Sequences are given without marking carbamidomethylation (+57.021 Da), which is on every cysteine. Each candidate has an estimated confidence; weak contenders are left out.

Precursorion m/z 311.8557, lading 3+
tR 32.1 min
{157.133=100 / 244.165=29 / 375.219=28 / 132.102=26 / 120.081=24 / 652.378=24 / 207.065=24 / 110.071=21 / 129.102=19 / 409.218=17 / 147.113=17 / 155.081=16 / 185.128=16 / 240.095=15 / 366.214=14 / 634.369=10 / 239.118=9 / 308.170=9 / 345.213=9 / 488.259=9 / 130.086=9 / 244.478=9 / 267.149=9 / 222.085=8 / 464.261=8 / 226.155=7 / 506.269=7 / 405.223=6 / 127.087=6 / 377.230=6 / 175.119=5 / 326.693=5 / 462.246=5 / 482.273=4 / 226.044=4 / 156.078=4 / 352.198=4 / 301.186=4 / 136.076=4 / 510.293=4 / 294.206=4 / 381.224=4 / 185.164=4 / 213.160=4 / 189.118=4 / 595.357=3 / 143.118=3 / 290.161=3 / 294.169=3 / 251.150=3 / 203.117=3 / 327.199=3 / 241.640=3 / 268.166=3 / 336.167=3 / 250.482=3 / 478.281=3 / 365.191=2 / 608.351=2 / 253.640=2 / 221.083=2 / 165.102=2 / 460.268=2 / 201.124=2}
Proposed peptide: ALPGLHTPK [very strong, 99%]
Chemical formula: C43H72N12O11
Share of listed intensity explained: 65%
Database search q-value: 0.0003
Measured neutral mass: 932.545 Da
Marked peaks: {"110.071": "imm(H)", "127.087": "internal PG-CO", "129.102": "y1-H2O", "130.086": "y1-NH3", "147.113": "y1", "155.081": "internal PG", "157.133": "a2", "185.128": "b2", "226.155": "y2-H2O", "241.640": "y4++", "244.165": "y2", "250.482": "y7+++", "251.150": "internal LH", "268.166": "internal LPG", "308.170": "internal GLH", "326.693": "y6++", "327.199": "y3-H2O", "336.167": "internal HTP", "345.213": "y3", "352.198": "internal LHT", "366.214": "y7-H2O++", "375.219": "y7++", "405.223": "internal PGLH", "409.218": "internal GLHT", "464.261": "y4-H2O", "482.273": "y4", "506.269": "internal PGLHT", "595.357": "y5", "634.369": "y6-H2O", "652.378": "y6"}

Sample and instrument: The material is from Homo sapiens. Conditions of this sample: material: laser-microdissected kidney biopsy tissue (FFPE); clinical group: idiopathic nephrotic syndrome. The enzyme used for digestion was trypsin. Spectra were acquired by HCD fragmentation; the instrument was Orbitrap Exploris 480.